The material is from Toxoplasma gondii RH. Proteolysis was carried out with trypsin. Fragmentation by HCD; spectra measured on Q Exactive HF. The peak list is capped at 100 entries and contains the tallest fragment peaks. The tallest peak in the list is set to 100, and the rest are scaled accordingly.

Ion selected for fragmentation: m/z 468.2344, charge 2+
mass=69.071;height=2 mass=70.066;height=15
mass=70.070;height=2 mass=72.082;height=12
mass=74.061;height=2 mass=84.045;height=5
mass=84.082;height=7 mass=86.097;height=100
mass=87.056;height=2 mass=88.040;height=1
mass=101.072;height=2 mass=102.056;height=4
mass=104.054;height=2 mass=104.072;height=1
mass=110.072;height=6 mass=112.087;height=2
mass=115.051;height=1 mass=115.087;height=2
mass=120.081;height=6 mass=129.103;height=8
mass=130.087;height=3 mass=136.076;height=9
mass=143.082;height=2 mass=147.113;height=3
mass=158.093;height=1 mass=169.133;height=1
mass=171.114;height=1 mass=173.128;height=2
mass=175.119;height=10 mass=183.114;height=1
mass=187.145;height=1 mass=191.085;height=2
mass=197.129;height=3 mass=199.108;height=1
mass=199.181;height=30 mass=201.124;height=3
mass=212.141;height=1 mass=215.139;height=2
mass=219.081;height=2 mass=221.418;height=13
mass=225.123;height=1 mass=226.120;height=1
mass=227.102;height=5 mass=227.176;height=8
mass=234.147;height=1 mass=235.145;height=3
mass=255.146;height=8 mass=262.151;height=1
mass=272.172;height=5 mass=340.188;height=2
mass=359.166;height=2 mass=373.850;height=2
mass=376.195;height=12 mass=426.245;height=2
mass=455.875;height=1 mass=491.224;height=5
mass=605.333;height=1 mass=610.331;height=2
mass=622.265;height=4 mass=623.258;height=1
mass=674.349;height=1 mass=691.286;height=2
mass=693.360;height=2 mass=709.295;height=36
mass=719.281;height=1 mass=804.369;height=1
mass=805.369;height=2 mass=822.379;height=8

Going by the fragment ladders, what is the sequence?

Precursor record: m/z 468.2344 | charge 2+ | neutral mass 934.454 Da.

Starting from water plus a proton (19.018), the y series reads from the C-terminus:
y1 175.119: +156.101 = R
y2 262.151: +87.032 = S
y3 376.195: +114.044 = N
y4 491.224: +115.029 = D
y5 622.265: +131.041 = M
y6 709.295: +87.030 = S
y7 822.379: +113.084 = L/I
What is left from the last y ion to MH+: 113.08 = L/I

Matched to ILSMDNSR, 934.454 Da calc. Caveat: nothing in these steps tells L from I.

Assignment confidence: 0.99
Peak identities: 86.097 = imm L/I, 709.295 = y6, 199.181 = a2, 376.195 = y3, 175.119 = y1, 822.379 = y7, 227.176 = b2, 491.224 = y4, 622.265 = y5, 201.124 = int LS, 104.054 = imm M, 87.056 = imm N, 173.128 = int LS-CO, 359.166 = y3-NH3, 191.085 = int SM-CO, 219.081 = int SM, 691.286 = y6-H2O, 112.087 = imm R-NH3, 158.093 = y1-NH3, 262.151 = y2, 804.369 = y7-H2O, 183.114 = int LS-H2O, 88.040 = imm D